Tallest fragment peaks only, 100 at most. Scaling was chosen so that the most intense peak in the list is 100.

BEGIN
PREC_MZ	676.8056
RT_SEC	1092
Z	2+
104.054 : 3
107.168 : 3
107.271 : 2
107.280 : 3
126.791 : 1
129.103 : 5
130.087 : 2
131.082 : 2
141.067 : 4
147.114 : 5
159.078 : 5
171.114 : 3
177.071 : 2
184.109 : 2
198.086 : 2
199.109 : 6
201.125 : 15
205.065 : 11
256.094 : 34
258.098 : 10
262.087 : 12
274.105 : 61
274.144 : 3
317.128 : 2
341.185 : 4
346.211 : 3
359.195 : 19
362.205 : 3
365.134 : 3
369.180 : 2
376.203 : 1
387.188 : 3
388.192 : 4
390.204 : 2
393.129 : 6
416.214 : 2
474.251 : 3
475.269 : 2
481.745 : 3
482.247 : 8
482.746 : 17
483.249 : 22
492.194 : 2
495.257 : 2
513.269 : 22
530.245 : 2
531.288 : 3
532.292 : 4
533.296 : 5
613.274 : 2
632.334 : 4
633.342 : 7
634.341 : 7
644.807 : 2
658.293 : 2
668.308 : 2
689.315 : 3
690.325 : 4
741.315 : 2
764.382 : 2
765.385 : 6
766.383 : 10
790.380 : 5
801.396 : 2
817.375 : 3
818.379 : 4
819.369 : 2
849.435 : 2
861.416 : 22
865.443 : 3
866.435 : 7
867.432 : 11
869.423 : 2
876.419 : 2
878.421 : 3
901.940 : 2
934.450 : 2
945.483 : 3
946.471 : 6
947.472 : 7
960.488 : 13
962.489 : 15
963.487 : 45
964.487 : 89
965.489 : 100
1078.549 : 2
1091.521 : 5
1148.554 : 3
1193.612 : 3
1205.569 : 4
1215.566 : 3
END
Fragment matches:
m/z 104.054: immonium M
m/z 129.103: y1-H2O
m/z 130.087: y1-NH3
m/z 141.067: b2-CH4SO
m/z 147.114: y1
m/z 177.071: a2
m/z 205.065: b2
m/z 262.087: b3
m/z 341.185: y3-H2O
m/z 359.195: y3
m/z 365.134: a4
m/z 393.129: b4
m/z 416.214: y4
m/z 492.194: b5
m/z 495.257: y5-H2O
m/z 513.269: y5
m/z 644.807: prec-CH4SO(2+)
m/z 790.380: y7
m/z 861.416: y8
m/z 960.488: y9
m/z 1091.521: y10
m/z 1148.554: y11
m/z 1205.569: y12
Possible sequences:
1) M(ox)GGMVANYPGPDK | almost certain, 99%
PTMs: oxidation on M1; Theoretical neutral mass: 1351.5901 Da; Error: +4.9 ppm; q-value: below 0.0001; Measured neutral mass: 1351.597 Da

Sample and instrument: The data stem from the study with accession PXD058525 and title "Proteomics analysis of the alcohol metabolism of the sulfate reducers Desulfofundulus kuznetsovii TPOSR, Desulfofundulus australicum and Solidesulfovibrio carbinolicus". Label-free proteomics of sulfate-reducing bacteria grown on different alcohols as electron donors, with lactate as a non-alcohol control, to identify the alcohol dehydrogenases and aldehyde oxidoreductases used. Desulfofundulus kuznetsovii TPOSR was grown on methanol, ethanol, propanediols, butanol, pentanol and heptanol, with and without cobalt and vitamin B12. Desulfofundulus australicum and Solidesulfovibrio carbinolicus were grown on methanol, ethanol and lactate, in biological triplicates. The enzyme used for digestion was trypsin. Fragmentation by HCD; spectra measured on Orbitrap Exploris 480.